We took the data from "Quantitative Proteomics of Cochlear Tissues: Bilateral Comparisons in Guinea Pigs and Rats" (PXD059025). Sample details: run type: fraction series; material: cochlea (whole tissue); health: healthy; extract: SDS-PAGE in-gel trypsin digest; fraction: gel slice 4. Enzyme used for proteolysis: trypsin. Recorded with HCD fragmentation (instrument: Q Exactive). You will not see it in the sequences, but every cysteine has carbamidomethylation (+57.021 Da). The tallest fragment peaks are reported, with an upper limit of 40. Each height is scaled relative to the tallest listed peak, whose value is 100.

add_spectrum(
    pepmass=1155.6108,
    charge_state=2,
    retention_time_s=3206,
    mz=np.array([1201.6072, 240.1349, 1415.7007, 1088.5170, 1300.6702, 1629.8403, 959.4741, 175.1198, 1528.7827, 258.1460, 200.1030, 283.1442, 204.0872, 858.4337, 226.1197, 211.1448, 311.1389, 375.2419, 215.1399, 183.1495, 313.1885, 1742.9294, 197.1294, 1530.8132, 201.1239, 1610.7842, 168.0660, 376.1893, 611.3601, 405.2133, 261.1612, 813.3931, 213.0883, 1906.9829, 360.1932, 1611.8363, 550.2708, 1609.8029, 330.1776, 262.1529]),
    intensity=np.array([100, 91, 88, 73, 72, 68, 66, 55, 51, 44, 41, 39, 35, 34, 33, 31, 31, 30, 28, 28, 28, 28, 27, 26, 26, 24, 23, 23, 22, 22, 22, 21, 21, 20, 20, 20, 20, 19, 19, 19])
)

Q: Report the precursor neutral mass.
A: Result 2309.207 Da; calc: (m/z − 1.00728) × 2.

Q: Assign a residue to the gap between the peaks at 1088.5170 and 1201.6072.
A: Between the peaks lies a gap of 113.0902, matching leucine or isoleucine (L/I), for which the residue mass is 113.0841.

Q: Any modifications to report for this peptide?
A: No modifications to list.

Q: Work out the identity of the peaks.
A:
  175.1198 y1
  197.1294 int(LT-18)
  201.1239 int(SL)
  215.1399 int(LT)
  240.1349 b3-18
  258.1460 b3
  261.1612 int(LF)
  262.1529 y2
  283.1442 int(FY-28)
  311.1389 int(FY)
  375.2419 y3
  405.2133 b4
  550.2708 b5-18
  611.3601 y5
  858.4337 y7
  959.4741 y8
  1088.5170 y9
  1201.6072 y10
  1300.6702 y11
  1415.7007 y12
  1528.7827 y13
  1611.8363 y14-18
  1629.8403 y14
  1742.9294 y15

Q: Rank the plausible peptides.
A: GSLFYLTLDVLETSCHVLSR
Match probability: 0.90

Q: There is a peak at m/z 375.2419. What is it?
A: At m/z 375.2419: y3, corresponding to the last 3 residues (LSR), charge 1+.

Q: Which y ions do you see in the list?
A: y1, y2, y3, y5, y7, y8, y9, y10, y11, y12, y13, y14 and y15.